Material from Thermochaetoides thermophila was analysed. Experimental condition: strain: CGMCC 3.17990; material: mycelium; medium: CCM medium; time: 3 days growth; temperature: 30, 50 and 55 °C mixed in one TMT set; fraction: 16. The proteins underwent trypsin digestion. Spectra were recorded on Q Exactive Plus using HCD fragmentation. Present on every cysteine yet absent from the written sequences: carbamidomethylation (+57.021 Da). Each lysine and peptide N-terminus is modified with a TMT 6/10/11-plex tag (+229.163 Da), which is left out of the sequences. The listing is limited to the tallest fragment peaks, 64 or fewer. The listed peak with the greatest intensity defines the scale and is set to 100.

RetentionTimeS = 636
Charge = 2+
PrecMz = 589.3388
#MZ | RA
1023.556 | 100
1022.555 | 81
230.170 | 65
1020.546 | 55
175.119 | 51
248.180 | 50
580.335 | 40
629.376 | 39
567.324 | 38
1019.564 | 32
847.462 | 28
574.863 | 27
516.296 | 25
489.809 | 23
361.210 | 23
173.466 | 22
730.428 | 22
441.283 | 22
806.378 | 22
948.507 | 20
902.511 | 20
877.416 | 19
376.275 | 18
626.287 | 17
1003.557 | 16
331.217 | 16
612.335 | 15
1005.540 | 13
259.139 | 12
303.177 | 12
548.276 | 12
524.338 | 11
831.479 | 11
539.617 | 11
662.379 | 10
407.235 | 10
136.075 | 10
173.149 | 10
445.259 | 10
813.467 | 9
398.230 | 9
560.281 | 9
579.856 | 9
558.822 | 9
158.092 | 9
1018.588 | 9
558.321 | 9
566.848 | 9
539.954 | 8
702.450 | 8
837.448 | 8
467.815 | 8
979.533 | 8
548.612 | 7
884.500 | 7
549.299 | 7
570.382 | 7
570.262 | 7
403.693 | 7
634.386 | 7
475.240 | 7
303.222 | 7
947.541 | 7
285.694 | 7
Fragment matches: {"y_1 +R": 175.119, "y_5": 549.299, "y_6 +I": 662.379, "y_8 +NA": 847.462, "b_1 +T": 331.217, "b_2 +N": 445.259, "b_3 +A": 516.296, "b_4 +I": 629.376, "b_5 +T": 730.428, "b_6 +T": 831.479, "b_7 +A": 902.511, "b_8 +T": 1003.557, "y_1-NH3": 158.092, "y_2-NH3": 259.139, "b_6-H2O": 813.467, "b_7-H2O": 884.500, "a_1": 303.222, "precursor-H2O++": 580.335, "cleaved tag": 230.170}
Matches:
#1 TNAITTATR	99%
Mass error: -3.0 ppm | Bond coverage: 8 of 8 | Protein match: pH-response regulator protein palC (CTHT_0057520, G0SCK1) | Taxon: Chaetomium thermophilum | Observed mass: 1176.663 Da | Order not fixed by the main ion series: none